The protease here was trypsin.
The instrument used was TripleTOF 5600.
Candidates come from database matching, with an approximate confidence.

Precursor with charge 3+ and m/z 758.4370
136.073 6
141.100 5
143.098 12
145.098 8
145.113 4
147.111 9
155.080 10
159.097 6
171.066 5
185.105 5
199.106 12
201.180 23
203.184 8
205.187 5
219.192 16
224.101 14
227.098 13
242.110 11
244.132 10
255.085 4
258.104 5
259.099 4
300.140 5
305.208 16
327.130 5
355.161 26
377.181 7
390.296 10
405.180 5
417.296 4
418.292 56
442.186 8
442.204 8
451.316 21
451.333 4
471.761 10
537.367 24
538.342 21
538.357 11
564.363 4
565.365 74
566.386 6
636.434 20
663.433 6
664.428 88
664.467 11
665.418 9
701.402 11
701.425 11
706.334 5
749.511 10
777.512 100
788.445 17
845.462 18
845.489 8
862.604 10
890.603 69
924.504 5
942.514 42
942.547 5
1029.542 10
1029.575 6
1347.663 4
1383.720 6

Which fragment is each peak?
136.073 = Imm-Y, 155.080 = internal PG, 224.101 = internal SPG-H2O, 242.110 = internal SPG, 305.208 = whole tag, 355.161 = internal PEQ, 390.296 = a(1), 418.292 = b(1), 451.316 = y(1), 471.761 = y(6) 2+, 537.367 = a(2), 538.357 = y(2), 565.365 = b(2), 636.434 = a(3), 664.428 = b(3), 701.425 = y(3), 777.512 = b(4), 788.445 = y(4), 845.462 = y(5), 862.604 = a(5), 890.603 = b(5), 924.504 = y(6)-H2O, 942.514 = y(6), 1029.542 = y(7), 1383.720 = y(10)

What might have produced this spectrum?
- (itraq8)-LFVLLPEQSPGSYSK(itraq8)	0.99

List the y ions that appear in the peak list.
y1, y2, y3, y4, y5, y6, y7 and y10.

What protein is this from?
Ubiquitin carboxyl-terminal hydrolase 47 (Usp47, Q8BY87), residues 824 to 838.